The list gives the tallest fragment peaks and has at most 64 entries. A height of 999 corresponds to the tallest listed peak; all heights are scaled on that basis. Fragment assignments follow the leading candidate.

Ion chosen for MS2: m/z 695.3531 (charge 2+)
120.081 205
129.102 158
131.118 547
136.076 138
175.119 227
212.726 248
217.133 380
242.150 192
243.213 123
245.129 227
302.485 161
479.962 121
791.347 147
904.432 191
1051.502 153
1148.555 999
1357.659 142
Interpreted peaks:
mz,ion
1148.555,y10
217.133,PF-CO internal
175.119,y1
245.129,PF internal
120.081,imm(F)
242.150,b2
904.432,y8
1051.502,y9
791.347,y7
First choice: IQPFLTDADVDR
Confidence: probable
Close rivals: -
Modifications: none | Molecular formula: C61H96N16O21 | Calculated mass: 1388.6936 Da | Error: -1.4 ppm | Share of listed intensity explained: 62% | Order not fixed by the main ion series: I1-Q2, T6-D11

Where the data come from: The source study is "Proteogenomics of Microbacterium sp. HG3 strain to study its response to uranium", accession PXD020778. Species: Microbacterium sp. Peptides were produced with trypsin as the protease. What were the spectra measured on? Q Exactive HF.